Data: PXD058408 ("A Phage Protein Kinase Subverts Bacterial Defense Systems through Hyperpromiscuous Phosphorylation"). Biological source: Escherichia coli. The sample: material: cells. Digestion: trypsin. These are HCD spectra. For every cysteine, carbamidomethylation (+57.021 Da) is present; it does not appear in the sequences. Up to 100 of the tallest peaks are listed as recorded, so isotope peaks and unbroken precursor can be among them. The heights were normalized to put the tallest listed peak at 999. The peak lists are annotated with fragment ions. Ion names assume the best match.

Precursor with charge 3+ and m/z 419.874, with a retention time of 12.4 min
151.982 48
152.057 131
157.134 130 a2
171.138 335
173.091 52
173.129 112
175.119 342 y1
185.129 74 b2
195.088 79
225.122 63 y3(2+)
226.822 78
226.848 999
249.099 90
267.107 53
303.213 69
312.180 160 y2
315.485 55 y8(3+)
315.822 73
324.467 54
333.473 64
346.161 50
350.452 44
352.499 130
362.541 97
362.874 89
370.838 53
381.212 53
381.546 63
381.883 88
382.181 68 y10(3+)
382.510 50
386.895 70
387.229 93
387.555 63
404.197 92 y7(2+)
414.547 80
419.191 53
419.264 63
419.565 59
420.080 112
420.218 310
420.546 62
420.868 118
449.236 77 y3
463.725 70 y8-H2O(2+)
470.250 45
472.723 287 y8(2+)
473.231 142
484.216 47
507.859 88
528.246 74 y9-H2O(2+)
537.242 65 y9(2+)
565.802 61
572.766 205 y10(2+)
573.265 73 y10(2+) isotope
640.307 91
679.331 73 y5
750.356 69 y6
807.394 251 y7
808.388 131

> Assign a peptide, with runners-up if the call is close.
LAEHGATEHHR (secure, 99%)